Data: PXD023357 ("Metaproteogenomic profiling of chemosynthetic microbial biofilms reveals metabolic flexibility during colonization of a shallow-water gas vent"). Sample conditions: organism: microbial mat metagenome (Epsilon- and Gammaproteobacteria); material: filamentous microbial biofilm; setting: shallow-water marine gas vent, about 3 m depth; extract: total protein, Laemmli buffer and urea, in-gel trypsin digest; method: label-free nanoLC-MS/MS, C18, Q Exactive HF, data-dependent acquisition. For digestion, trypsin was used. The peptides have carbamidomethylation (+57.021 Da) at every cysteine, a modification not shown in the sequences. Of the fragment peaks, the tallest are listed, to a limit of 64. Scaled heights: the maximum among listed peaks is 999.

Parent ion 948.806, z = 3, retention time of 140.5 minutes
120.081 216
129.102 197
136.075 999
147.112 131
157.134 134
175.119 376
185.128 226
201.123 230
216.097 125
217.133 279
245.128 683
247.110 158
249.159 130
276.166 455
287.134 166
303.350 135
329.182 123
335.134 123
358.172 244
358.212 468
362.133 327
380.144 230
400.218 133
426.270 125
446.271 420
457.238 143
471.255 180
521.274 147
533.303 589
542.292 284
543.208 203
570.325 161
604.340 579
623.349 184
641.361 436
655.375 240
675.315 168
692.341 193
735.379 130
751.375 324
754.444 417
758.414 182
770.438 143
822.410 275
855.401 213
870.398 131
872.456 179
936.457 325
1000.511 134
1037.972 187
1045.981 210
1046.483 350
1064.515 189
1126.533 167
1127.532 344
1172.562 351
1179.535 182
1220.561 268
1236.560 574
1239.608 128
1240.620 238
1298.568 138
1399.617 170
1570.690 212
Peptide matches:
1. LAISQAAVPFIYGNYGDQNAM(ox)ASGITR (very strong)
Modified residues: oxidation on M21; Chemical formula: C125H194N34O40S; Calculated monoisotopic mass: 2843.3912 Da; Matched intensity: 68%; Backbone bonds with an ion: 16 of 26
Peak identities:
| m/z | ion |
|---|---|
| 120.081 | Imm-F |
| 136.075 | Imm-Y |
| 157.134 | a2 |
| 175.119 | y1 |
| 185.128 | b2 |
| 201.123 | internal-IS |
| 216.097 | internal-SQ |
| 217.133 | internal-PF-CO |
| 245.128 | internal-PF |
| 276.166 | y2 |
| 287.134 | internal-SQA |
| 329.182 | internal-ISQ |
| 335.134 | internal-YGN |
| 358.172 | internal-SQAA |
| 358.212 | internal-PFI |
| 400.218 | internal-AISQ |
| 446.271 | y4 |
| 521.274 | internal-PFIY |
| 533.303 | y5 |
| 604.340 | y6 |
| 655.375 | b7 |
| 692.341 | internal-PFIYGN |
| 751.375 | y7 |
| 754.444 | b8 |
| 758.414 | y8-CH4SO |
| 822.410 | y8 |
| 872.456 | y9-CH4SO |
| 936.457 | y9 |
| 1000.511 | y10-CH4SO |
| 1045.981 | y19²⁺ |
| 1046.483 | y19²⁺ 13C |
| 1064.515 | y10 |
| 1172.562 | y12-CH4SO |
| 1179.535 | y11 |
| 1236.560 | y12 |
| 1399.617 | y13 |
| 1570.690 | y15 |